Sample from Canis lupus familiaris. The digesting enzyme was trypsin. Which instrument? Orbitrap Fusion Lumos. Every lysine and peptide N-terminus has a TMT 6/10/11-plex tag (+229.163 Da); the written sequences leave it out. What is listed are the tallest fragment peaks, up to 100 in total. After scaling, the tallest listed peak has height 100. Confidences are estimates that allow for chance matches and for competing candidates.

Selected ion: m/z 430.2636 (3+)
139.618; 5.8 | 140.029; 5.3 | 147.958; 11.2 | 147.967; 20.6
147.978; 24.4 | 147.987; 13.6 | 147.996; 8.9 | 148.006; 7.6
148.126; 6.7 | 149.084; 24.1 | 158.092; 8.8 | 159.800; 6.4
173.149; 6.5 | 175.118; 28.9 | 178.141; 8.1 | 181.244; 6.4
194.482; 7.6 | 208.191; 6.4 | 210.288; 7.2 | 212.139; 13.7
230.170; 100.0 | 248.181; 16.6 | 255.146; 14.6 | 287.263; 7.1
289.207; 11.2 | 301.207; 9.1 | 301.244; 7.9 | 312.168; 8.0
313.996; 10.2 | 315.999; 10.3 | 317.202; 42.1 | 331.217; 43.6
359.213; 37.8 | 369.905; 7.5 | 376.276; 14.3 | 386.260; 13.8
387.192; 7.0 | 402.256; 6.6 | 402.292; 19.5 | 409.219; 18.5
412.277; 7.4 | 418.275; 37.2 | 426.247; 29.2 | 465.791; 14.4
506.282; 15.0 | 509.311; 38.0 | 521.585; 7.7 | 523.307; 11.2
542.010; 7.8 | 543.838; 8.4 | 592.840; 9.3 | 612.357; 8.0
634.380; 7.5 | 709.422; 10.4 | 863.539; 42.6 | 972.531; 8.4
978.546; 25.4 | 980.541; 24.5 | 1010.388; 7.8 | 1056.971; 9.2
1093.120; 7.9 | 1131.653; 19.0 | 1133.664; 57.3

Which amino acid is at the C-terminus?
Arginine [R].

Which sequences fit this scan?
EFKPGPR (prob. 0.95)

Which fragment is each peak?
230.170,intact tag
331.217,a1
863.539,b3
509.311,b5²⁺
359.213,b1
426.247,y4
175.118,y1
409.219,y4-NH3
506.282,b2
255.146,y2-NH3
465.791,y6²⁺
158.092,y1-NH3
312.168,y3-NH3

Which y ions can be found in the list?
y1, y4 and y6.

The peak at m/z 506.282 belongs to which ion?
For m/z 506.282, the assignment is b2: the first 2 residues (EF), charge 1+.